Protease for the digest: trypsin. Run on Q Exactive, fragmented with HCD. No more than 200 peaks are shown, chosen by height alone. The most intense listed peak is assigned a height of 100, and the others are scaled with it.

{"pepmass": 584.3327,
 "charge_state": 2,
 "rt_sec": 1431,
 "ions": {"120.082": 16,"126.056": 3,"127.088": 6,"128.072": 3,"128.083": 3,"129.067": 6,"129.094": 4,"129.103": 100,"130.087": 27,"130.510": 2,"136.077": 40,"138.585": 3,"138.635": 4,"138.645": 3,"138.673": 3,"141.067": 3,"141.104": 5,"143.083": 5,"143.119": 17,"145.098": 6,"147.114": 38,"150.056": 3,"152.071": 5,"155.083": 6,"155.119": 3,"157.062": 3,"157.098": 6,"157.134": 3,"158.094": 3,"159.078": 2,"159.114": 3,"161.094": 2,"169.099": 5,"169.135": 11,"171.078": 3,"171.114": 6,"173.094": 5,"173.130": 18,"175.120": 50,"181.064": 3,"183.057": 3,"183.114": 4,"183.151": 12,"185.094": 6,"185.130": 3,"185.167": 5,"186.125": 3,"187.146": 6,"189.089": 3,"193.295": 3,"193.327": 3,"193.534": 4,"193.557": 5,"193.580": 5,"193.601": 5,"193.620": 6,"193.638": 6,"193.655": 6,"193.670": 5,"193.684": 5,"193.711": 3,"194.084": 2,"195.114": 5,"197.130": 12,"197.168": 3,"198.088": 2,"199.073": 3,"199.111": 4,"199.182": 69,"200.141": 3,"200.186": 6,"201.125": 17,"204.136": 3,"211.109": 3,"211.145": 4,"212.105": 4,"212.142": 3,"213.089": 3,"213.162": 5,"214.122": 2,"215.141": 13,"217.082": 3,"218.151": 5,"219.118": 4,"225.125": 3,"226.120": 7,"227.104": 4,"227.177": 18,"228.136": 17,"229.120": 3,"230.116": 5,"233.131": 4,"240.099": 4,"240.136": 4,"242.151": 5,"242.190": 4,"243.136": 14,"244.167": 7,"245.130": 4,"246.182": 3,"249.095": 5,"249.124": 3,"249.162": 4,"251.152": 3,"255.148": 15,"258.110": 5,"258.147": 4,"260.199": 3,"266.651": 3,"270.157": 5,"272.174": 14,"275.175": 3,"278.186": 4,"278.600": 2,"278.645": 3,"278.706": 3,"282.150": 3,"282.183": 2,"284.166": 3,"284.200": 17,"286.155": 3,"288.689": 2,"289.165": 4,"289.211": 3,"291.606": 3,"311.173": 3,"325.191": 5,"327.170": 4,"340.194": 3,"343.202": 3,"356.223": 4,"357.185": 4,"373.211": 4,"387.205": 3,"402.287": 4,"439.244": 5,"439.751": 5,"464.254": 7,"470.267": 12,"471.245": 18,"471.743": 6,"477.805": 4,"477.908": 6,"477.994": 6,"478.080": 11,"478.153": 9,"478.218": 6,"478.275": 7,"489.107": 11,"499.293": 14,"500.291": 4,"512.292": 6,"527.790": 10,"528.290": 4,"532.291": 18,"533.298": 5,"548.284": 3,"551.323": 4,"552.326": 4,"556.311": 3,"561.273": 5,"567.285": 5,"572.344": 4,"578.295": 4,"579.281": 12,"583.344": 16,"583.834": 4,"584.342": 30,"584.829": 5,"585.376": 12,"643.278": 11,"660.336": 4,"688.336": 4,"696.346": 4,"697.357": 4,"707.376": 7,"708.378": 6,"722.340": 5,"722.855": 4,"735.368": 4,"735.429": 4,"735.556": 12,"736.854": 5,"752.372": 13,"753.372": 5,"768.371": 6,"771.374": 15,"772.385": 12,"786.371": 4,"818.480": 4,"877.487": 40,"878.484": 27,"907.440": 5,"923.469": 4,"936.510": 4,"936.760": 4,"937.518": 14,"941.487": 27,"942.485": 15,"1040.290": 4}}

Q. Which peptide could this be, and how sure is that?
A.
- LIGIKDM(ox)YAK (confident, 99%)

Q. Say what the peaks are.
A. 129.103 [y1-H2O] | 130.087 [y1-NH3] | 136.077 [Imm-Y] | 147.114 [y1] | 199.182 [a2] | 200.141 [y2-H2O] | 200.186 [a2 iso1] | 201.125 [y2-NH3] | 218.151 [y2] | 227.177 [b2] | 284.200 [b3] | 439.244 [y8-CH4SO^2+] | 464.254 [y4-CH4SO] | 471.245 [y8^2+] | 471.743 [y8^2+ iso1] | 527.790 [y9^2+] | 528.290 [y9^2+ iso1] | 579.281 [y5-CH4SO] | 643.278 [y5] | 707.376 [y6-CH4SO] | 771.374 [y6] | 877.487 [y8-CH4SO] | 878.484 [y8-CH4SO iso1] | 923.469 [y8-H2O] | 941.487 [y8] | 942.485 [y8 iso1]

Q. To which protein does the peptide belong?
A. Small ribosomal subunit protein uS5m (MRPS5, P82675), residues 326 to 335.

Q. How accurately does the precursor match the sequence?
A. Calculated m/z: 584.3257; error: +11.9 ppm.

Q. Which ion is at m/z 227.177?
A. The ion b2 accounts for m/z 227.177: the first 2 residues (LI), charge 1+.